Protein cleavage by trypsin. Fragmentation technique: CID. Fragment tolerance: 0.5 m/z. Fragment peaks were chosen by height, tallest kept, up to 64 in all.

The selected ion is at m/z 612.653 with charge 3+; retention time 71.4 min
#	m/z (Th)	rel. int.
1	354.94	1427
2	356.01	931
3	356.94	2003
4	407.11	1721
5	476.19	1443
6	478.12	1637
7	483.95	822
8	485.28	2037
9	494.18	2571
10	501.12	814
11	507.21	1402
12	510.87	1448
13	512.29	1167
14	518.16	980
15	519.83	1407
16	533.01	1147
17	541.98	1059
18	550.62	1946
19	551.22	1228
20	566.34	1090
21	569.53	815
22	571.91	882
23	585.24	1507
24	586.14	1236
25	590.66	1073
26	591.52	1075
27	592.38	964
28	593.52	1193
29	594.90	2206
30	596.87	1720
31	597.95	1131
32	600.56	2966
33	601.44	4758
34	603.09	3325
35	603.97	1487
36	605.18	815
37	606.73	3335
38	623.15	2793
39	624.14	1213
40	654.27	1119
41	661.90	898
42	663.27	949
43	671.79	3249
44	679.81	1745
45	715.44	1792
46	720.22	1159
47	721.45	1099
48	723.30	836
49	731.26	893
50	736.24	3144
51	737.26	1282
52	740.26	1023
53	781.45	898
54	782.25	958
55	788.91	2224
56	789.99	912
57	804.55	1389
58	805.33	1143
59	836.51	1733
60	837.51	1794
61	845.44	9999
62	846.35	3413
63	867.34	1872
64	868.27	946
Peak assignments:
b_16++ 845.44
p-H2O+++ 606.73
b_13++ 671.79
y_6 736.24
y_5 623.15
y_4 494.18
b_15++ 788.91
b_10++ 485.28
y_7 867.34
b_14++ 715.44
y_3 407.11
y_4-H2O or b_10-H2O++ 476.19
y_6 isotope 737.26
y_5 isotope 624.14
b_6 566.34
b_8 740.26
y_7 isotope 868.27
Best match: AGKPVICATQMLESM[Oxidation]IK 98%
PTMs: oxidation on M15 | Calculated mass: 1834.9355 Da | Observed mass: 1834.937 Da | Residues whose order the peaks leave open: A1-I6, C7-A8, T9-Q10